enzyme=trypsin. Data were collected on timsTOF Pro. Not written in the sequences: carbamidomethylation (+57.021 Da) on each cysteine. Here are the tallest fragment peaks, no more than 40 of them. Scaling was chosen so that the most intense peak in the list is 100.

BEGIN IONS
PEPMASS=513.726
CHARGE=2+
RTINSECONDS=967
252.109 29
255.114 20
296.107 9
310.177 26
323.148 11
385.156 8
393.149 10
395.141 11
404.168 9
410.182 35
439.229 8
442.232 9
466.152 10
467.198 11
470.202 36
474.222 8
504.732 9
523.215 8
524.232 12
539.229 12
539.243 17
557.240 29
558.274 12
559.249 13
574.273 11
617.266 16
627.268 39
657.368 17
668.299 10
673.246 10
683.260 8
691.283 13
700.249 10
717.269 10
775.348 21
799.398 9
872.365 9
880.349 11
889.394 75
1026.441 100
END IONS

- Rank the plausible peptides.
  - HSANFCYK	99%

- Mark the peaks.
  310.177	y2
470.202	y3
617.266	y4
889.394	y7
410.182	b4
557.240	b5
717.269	b6
880.349	b7
872.365	y7-NH3
393.149	b4-NH3
539.229	b5-H2O
700.249	b6-NH3
1026.441	prec

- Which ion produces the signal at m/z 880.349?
  The ion b7 gives the peak at m/z 880.349; it corresponds to the first 7 residues (HSANFCY), charge 1+.

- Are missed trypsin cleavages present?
  Missed sites: 0.

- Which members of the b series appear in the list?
  b4, b5, b6 and b7.

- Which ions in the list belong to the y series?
  y2, y3, y4 and y7.